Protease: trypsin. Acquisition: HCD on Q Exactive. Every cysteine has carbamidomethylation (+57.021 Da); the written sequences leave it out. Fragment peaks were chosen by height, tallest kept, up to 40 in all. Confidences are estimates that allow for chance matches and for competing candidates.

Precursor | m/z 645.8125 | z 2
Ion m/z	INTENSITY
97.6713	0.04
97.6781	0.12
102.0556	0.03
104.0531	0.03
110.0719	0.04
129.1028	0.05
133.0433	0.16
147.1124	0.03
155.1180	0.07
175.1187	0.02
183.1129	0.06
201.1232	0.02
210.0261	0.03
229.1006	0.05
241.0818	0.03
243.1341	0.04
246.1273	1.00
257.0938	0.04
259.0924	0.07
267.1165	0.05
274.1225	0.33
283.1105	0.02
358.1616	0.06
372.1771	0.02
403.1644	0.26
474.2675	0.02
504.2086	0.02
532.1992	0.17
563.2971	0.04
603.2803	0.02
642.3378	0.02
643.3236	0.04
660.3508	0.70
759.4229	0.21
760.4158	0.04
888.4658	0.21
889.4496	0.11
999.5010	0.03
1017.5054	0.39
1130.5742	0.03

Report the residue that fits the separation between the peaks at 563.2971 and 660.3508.
They sit 97.0537 apart, and that matches proline (P) (residue mass 97.0528).

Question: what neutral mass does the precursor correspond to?
1289.610 Da, found by subtracting 1.00728 from the m/z and multiplying the difference by 2.

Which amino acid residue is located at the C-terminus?
K, lysine.

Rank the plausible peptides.
CLEEVPMREK
Reliability: near certain

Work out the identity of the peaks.
Imm-E	102.06
Imm-M	104.05
y(1)-H2O	129.10
a(1)	133.04
y(1)	147.11
internal PM	229.10
internal EE-H2O	241.08
internal LE	243.13
a(2)	246.13
internal EE	259.09
b(2)	274.12
internal EEV	358.16
internal LEE	372.18
b(3)	403.16
b(4)	532.20
y(4)	563.30
y(5)-H2O	642.34
y(5)-NH3	643.32
y(5)	660.35
y(6)	759.42
y(7)	888.47
y(8)-H2O	999.50
y(8)	1017.51
y(9)	1130.57

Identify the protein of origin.
Uncharacterized protein (LtaPh_2214500, A0A640KHV4, Leishmania tarentolae), residues 108 to 117.

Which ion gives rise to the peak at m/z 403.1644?
m/z: 403.1644 | Ion: b(3) | Description: the first 3 residues (CLE), charge 1+

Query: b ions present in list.
b2, b3 and b4.